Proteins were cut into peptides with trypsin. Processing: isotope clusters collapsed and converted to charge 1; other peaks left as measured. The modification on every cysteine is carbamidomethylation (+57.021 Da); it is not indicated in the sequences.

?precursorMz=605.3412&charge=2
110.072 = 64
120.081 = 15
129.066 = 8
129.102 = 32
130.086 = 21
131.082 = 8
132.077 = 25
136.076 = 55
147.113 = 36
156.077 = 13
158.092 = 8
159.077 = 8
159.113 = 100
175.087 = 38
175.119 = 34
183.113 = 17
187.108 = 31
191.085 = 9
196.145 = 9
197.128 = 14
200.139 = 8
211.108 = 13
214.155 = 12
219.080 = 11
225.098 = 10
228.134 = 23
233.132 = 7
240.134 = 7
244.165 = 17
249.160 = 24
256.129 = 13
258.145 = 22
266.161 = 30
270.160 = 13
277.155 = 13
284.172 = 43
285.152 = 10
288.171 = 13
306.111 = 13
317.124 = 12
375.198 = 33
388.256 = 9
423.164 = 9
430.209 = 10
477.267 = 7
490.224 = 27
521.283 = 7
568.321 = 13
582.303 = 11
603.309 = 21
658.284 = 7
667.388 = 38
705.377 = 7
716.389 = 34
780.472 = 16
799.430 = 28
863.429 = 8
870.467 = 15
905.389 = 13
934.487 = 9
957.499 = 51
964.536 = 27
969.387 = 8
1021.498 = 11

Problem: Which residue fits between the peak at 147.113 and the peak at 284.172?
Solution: Measured gap 137.059 versus residue mass 137.059: a match to histidine (H).

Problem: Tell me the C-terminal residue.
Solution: K, lysine.

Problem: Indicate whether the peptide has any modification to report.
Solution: Yes. To be listed: oxidation on W3.

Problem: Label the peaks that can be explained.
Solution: [(147.113, "y1"), (284.172, "y2"), (568.321, "y5"), (667.388, "y6"), (780.472, "y7"), (228.134, "b2"), (430.209, "b3"), (129.102, "y1-H2O"), (130.086, "y1-NH3"), (266.161, "y2-H2O"), (211.108, "b2-NH3"), (200.139, "a2"), (110.072, "imm H")]

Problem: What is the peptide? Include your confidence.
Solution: {"INW[+15.9949]IVNAVHK": 0.90}

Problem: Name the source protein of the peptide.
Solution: Ribosomal protein L15 (LOC118269625, Q8I9V9, Spodoptera frugiperda), residues 148 to 157 (other genes whose proteins hold it: 1).

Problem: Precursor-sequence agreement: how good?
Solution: The deviation from the calculated m/z of 605.3406 is +1.0 ppm.

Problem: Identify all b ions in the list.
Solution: b2 and b3.

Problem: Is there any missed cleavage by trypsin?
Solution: Zero missed sites.